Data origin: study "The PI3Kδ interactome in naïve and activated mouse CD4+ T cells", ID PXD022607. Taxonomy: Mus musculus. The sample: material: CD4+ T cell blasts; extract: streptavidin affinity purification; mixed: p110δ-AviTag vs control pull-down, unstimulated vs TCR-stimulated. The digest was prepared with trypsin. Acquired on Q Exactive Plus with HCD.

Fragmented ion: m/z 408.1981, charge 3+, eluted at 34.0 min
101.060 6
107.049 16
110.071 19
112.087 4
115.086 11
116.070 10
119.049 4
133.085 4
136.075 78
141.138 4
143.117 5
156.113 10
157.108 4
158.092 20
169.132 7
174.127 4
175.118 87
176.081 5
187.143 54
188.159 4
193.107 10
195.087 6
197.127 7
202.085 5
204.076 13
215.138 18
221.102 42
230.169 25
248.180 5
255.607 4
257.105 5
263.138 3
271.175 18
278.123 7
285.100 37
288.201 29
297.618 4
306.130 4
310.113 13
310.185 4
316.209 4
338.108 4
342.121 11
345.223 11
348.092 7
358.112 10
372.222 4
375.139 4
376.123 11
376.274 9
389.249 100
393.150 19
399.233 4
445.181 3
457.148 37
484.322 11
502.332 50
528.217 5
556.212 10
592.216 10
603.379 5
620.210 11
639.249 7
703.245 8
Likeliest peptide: M[Oxidation]HGDYTLTLR
How sure: 90%
Next best: MH[Oxidation]GDYTLTLR 5%
The peaks do not settle the modification site.
Chemical formula: C52H83N15O17S; Calculated mass: 1221.5812 Da; Precursor error: -7.1 ppm; Explained intensity: 75%; Taxon: Mus musculus
Peaks accounted for under the best match:
110.071 immonium H
112.087 immonium R-NH3
136.075 immonium Y
157.108 y1-H2O
158.092 y1-NH3
175.118 y1
187.143 int. TL-CO
195.087 int. HG
197.127 int. TL-H2O
215.138 int. TL
221.102 b2-CH4SO
257.105 a2
271.175 y2-NH3
278.123 b3-CH4SO
285.100 b2
288.201 y2
310.113 int. HGD
342.121 b3
372.222 y3-NH3
389.249 y3
393.150 b4-CH4SO
457.148 b4
484.322 y4-H2O
502.332 y4
556.212 b5-CH4SO
592.216 a5
603.379 y5
620.210 b5
703.245 b6-H2O